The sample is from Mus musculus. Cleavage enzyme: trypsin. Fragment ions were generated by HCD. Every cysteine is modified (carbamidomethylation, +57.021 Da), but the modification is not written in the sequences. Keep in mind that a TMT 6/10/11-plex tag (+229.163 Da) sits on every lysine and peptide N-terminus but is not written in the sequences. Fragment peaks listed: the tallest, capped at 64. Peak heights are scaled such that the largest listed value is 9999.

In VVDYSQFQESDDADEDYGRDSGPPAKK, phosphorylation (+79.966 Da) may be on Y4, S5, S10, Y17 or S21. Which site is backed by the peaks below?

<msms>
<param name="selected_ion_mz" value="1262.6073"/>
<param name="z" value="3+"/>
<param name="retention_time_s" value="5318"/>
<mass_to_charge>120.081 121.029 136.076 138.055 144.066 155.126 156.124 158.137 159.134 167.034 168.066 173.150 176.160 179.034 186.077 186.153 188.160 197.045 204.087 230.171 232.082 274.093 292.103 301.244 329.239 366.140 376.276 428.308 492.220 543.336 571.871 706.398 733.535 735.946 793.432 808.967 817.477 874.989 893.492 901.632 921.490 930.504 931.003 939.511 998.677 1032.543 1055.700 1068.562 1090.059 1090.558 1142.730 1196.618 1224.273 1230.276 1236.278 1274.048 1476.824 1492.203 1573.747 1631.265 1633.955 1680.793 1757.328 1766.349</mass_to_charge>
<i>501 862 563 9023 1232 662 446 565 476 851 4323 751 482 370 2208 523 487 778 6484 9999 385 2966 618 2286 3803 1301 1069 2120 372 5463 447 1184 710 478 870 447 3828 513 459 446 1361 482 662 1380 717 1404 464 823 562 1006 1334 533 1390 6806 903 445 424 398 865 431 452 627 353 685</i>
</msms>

For b5 at 793.432, b6 at 921.490 and b7 at 1068.562, S10 gives a match and placement on S5 gives none. S10, not Y4, is consistent with b4 at 706.398, b5 at 793.432 and b6 at 921.490. The site that agrees with y11^2 at 817.477, y13^2 at 939.511 and y15^2 at 1032.543 is S10 and not Y17. The residue carrying it is S10: VVDYSQFQES[Phospho]DDADEDYGRDSGPPAKK.

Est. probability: 0.99
Peaks accounted for: 120.081: immonium F, 136.076: immonium Y, 230.171: cleaved tag, 301.244: a1, 329.239: b1, 376.276: y1, 428.308: b2, 492.220: internal DYGR, 543.336: b3, 571.871: y7^2, 706.398: b4, 733.535: y2, 735.946: y10^2, 793.432: b5, 808.967: y11-NH3^2, 817.477: y11^2, 874.989: y12^2, 893.492: a6, 901.632: y4, 921.490: b6, 930.504: y13-H2O^2, 931.003: y13-NH3^2, 939.511: y13^2, 998.677: y5, 1032.543: y15^2, 1055.700: y6, 1068.562: b7, 1090.059: y16^2, 1090.558: y16^2 M+1, 1142.730: y7, 1196.618: b8, 1633.955: y11